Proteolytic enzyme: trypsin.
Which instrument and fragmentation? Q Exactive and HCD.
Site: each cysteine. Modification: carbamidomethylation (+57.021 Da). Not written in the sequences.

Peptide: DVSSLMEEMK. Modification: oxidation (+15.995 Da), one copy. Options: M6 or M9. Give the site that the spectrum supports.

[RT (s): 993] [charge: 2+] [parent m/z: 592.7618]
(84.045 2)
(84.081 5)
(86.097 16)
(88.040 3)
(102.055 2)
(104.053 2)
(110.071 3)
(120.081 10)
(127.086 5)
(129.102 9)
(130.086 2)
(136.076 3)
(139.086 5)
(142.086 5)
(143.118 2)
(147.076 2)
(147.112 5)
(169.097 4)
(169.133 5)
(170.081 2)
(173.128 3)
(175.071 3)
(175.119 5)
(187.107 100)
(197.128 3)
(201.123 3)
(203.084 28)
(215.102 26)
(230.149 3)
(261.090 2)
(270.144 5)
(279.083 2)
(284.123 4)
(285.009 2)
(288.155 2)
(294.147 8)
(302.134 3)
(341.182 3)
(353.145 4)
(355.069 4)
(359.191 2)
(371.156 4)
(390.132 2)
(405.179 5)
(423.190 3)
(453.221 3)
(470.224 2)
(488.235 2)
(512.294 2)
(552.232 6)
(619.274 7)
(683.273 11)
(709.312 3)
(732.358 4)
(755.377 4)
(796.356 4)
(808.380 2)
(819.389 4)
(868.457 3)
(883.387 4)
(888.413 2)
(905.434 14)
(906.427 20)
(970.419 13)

M9 fits y2 at 294.147, y3 at 423.190 and y4 at 552.232; the alternative, M6, fails to. The site turns out to be M9: DVSSLMEEM[Oxidation]K.

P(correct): 99%
Annotation: y1 = 147.112 | y2 = 294.147 | y3 = 423.190 | y4 = 552.232 | y5 = 683.273 | y6 = 796.356 | y7 = 883.387 | y8 = 970.419 | b2 = 215.102 | b3 = 302.134 | y1-18 = 129.102 | y1-17 = 130.086 | y2-64 = 230.149 | y3-64 = 359.191 | y3-18 = 405.179 | y4-64 = 488.235 | y5-64 = 619.274 | y6-64 = 732.358 | y7-64 = 819.389 | y8-64 = 906.427 | b3-18 = 284.123 | b4-18 = 371.156 | a1 = 88.040 | a2 = 187.107 | int. SS-28 = 147.076 | int. SL-28 = 173.128 | int. SS = 175.071 | int. SL = 201.123 | int. ME = 261.090 | int. SSL-18 = 270.144 | int. SSL = 288.155 | int. MEE = 390.132 | imm(E-18) = 84.045 | imm(K-17) = 84.081 | imm(L/I) = 86.097 | imm(E) = 102.055 | imm(M) = 104.053